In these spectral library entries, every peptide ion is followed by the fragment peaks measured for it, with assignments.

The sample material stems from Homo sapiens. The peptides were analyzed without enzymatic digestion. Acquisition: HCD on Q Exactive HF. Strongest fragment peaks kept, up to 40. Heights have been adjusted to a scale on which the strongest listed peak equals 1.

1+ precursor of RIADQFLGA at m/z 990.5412
70.066 [0.05]
84.082 [0.04]
86.097 [0.05] immonium L/I
110.057 [0.11]
110.062 [0.03]
112.088 [0.03] immonium R-NH3
129.103 [0.05]
138.055 [0.02]
157.109 [0.03]
169.098 [0.04]
201.087 [0.02]
201.124 [0.02]
225.172 [0.06]
247.627 [0.02]
253.166 [0.03]
270.193 [0.02] b2
298.140 [0.04]
302.106 [0.03]
341.231 [0.06] b3
358.257 [0.03]
359.241 [0.04]
369.120 [0.02]
384.272 [0.04]
387.188 [0.12]
404.158 [0.02]
419.193 [0.02]
439.231 [0.20] b4-NH3
456.258 [1.00] b4
567.291 [0.05] b5-NH3
584.317 [0.03] b5
686.364 [0.04]
714.361 [0.04] b6-NH3
799.449 [0.03]
816.476 [0.02]
827.443 [0.03] b7-NH3
901.496 [0.02] b8
902.476 [0.02]
919.502 [0.10]
972.531 [0.02] prec-H2O
973.513 [0.33] prec-NH3
How sure: 99%